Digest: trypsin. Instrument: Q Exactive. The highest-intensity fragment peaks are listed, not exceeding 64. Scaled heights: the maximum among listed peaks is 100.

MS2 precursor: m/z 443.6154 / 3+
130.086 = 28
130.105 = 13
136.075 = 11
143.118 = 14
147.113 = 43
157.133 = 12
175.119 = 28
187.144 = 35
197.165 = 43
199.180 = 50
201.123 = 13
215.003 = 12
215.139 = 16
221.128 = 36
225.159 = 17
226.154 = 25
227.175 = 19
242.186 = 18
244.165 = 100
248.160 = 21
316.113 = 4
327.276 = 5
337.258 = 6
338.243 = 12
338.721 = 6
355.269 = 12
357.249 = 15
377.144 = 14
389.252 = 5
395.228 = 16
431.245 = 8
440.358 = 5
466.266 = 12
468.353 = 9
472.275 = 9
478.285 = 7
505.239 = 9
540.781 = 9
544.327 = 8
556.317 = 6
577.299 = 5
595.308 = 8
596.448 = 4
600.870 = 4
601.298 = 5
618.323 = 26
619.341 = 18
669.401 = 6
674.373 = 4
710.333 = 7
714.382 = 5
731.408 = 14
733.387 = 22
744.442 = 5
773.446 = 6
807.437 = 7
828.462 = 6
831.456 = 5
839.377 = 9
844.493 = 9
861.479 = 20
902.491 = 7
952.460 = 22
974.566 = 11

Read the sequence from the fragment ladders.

Precursor m/z 443.6154 at 3+ works out to 1327.824 Da neutral mass.

y ions, from the C-terminus, starting at water plus a proton (19.018):
y1 147.113: +128.095 = K
y2 244.165: +97.052 = P
y3 357.249: +113.084 = L/I
y4 472.275: +115.026 = D
y5 619.341: +147.066 = F
y6 733.387: +114.046 = N
y7 861.479: +128.092 = K
y8 974.566: +113.087 = L/I
Taking the last y ion from MH+ leaves 354.27 = residues not identified by this step

From a start of one proton (1.007), the b ions read from the N-terminal end:
b2 242.186: +241.179 = a gap (could be K + L/I, in either order)
b3 355.269: +113.083 = L/I
b4 468.353: +113.084 = L/I
b5 596.448: +128.095 = K

From these steps alone: [241.179]LLKNFDLPK. L stands for leucine or isoleucine, which have the same mass.

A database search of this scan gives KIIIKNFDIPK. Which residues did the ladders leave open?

- KI: calculated 241.179, observed 241.179
Total: 1327.823 Da calculated, 1327.824 Da from the precursor.

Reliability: 0.99
Assignments:
m/z 147.113: y1
m/z 244.165: y2
m/z 357.249: y3
m/z 472.275: y4
m/z 619.341: y5
m/z 733.387: y6
m/z 861.479: y7
m/z 431.245: y7²⁺
m/z 974.566: y8
m/z 544.327: y9²⁺
m/z 600.870: y10²⁺
m/z 242.186: b2
m/z 355.269: b3
m/z 468.353: b4
m/z 596.448: b5
m/z 130.086: y1-NH3
m/z 226.154: y2-H2O
m/z 225.159: b2-NH3
m/z 337.258: b3-H2O
m/z 338.243: b3-NH3
m/z 478.285: b8-NH3²⁺
m/z 327.276: a3
m/z 440.358: a4
m/z 377.144: internal-NFD
m/z 505.239: internal-KNFD